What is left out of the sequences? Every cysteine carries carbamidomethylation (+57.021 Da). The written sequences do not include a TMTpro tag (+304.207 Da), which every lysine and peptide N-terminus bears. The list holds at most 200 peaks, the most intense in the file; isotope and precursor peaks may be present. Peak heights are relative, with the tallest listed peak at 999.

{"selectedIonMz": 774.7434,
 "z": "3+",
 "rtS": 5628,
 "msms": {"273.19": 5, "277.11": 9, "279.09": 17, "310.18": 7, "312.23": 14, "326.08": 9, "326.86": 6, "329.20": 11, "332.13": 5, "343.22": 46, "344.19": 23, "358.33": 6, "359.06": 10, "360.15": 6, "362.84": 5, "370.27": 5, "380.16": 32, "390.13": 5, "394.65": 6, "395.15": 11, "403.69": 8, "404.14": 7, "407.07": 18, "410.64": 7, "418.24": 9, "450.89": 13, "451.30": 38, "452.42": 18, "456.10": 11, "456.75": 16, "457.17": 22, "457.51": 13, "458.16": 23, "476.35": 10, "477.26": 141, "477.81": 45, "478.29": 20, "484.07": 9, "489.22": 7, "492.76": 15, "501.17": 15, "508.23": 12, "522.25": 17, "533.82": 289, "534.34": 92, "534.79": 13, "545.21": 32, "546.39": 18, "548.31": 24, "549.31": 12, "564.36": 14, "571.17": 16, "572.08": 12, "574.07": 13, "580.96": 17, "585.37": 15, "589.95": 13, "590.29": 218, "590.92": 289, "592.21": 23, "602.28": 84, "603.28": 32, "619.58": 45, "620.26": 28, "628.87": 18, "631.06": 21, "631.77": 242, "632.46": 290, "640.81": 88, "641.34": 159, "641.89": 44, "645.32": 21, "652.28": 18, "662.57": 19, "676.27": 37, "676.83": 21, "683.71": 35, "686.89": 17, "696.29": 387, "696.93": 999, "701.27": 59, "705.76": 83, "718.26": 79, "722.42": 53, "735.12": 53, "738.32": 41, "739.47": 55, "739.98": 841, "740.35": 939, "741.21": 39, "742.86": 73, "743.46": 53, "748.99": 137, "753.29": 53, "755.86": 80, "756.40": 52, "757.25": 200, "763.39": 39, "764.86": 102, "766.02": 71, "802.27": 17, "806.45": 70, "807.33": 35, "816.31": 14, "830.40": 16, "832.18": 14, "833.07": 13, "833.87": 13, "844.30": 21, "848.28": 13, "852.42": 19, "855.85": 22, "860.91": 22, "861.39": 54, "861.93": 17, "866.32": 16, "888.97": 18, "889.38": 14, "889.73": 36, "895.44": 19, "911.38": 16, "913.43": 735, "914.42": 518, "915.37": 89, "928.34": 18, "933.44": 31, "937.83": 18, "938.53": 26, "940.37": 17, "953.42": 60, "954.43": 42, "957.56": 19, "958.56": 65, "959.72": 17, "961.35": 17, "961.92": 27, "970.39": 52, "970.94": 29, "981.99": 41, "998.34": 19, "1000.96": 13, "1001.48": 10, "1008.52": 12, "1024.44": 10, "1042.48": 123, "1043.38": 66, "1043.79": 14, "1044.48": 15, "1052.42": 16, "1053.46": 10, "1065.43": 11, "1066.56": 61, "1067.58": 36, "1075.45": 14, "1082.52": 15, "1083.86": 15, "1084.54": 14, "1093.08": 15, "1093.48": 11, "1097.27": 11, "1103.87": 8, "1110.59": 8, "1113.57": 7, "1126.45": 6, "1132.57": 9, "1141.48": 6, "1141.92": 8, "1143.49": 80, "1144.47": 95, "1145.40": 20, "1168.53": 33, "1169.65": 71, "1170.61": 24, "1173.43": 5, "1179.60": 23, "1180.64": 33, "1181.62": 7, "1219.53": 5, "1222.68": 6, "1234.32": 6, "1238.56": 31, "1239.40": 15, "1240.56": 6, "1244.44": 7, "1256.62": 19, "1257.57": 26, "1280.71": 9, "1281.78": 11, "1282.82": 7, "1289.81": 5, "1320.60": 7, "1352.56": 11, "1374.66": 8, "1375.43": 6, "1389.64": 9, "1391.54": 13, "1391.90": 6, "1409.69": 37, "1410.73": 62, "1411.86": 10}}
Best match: TDITAFLLTEPDVGSDPAR 0.90
Modified residues: only the fixed ones; Molecular formula: C96[13C]7H165N23[15N]2O35; Share of listed intensity explained: 33%; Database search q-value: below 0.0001; Precursor neutral mass: 2321.208 Da; Residues the ladder does not order: T1-A5, P11-D12, P17-R19
Annotation: 343.22 y3, 457.17 y9++, 458.16 y4, 477.26 b6++, 533.82 b7++, 545.21 y5, 590.29 b8++, 602.28 y6, 603.28 y6 isotope, 631.77 b9-H2O++, 641.34 b9++, 696.29 b10-H2O++, 701.27 y7, 705.76 b10++, 806.45 b5, 807.33 b5 isotope, 913.43 y9, 914.42 y9 isotope, 953.42 b6, 954.43 b6 isotope, 1042.48 y10, 1043.38 y10 isotope, 1066.56 b7, 1067.58 b7 isotope, 1143.49 y11, 1179.60 b8, 1409.69 b10

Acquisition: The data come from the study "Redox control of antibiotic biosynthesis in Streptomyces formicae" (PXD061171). Species sampled: Streptomyces formicae. Recorded for this sample: material: whole-cell biomass; medium: SFM agar; time: 5 days growth. For digestion, trypsin was used. Acquisition: CID on Orbitrap Eclipse. Fragment m/z values are accurate only to about 0.5.